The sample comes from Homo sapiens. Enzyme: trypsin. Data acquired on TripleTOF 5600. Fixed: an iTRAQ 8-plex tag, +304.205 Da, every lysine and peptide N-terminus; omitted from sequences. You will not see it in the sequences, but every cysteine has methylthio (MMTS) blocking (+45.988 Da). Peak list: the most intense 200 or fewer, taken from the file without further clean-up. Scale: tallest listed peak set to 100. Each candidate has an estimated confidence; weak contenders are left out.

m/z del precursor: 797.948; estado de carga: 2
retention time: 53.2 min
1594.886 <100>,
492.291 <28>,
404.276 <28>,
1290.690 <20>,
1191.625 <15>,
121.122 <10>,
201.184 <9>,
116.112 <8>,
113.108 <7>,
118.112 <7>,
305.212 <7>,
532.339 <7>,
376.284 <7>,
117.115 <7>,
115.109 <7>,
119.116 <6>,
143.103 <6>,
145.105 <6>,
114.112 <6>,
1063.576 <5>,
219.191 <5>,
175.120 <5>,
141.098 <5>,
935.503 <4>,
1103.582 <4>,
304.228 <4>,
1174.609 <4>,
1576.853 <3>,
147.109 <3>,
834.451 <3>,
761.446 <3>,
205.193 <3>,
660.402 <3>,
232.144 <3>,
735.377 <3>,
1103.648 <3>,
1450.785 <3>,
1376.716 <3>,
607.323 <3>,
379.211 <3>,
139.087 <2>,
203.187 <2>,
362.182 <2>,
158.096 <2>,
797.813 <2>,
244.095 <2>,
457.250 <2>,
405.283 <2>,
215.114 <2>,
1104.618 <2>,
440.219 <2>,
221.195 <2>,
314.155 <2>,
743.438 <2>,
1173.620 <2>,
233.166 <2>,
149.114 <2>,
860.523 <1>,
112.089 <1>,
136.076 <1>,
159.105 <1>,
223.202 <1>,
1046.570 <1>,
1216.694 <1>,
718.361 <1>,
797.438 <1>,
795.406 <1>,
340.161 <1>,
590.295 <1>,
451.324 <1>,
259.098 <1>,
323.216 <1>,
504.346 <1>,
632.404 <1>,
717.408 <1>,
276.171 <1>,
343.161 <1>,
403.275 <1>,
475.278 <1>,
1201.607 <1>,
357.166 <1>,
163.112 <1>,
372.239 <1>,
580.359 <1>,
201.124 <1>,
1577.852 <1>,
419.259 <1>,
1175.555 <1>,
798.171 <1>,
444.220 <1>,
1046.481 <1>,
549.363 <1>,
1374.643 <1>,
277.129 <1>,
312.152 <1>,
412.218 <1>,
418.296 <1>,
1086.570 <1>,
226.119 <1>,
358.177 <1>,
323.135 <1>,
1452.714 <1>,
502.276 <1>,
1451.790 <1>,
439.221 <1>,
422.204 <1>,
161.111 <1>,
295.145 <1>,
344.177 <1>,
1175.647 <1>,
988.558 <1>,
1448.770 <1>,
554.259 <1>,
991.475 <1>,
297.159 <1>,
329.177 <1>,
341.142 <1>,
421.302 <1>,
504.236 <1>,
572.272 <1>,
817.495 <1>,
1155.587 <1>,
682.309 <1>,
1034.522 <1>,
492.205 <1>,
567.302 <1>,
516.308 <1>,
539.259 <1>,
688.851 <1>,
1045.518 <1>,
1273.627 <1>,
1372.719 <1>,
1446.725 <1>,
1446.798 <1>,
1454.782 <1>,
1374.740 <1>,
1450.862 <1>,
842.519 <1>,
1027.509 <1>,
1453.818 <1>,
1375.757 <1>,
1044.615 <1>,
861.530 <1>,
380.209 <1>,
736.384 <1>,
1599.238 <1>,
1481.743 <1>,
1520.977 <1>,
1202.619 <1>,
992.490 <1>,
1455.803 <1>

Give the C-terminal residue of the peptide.
Arginine (R).

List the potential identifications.
VQQTVQDLFGR, 99%

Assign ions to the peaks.
112.089	immonium R-17
113.108	reporter
114.112	reporter
115.109	reporter
116.112	reporter
117.115	reporter
118.112	reporter
119.116	reporter
121.122	reporter
158.096	y1-17
175.120	y1
215.114	y2-17
232.144	y2
305.212	intact tag
340.161	int QQT-18
343.161	int VQD
358.177	int QQT
362.182	y3-17
376.284	a1
379.211	y3
404.276	b1
405.283	b1 M+1
475.278	y4-17
492.291	y4
504.346	a2
532.339	b2
590.295	y5-17
607.323	y5
632.404	a3
660.402	b3
718.361	y6-17
735.377	y6
736.384	y6 M+1
743.438	b4-18
761.446	b4
834.451	y7
842.519	b5-18
860.523	b5
861.530	b5 M+1
935.503	y8
1063.576	y9
1086.570	b7-17
1103.582	b7
1173.620	y10-18
1174.609	y10-17
1191.625	y10
1216.694	b8
1594.886	parent

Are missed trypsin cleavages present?
No, none.

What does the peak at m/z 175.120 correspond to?
m/z 175.120 is identified as y1, representing the last residue (R), charge 1+.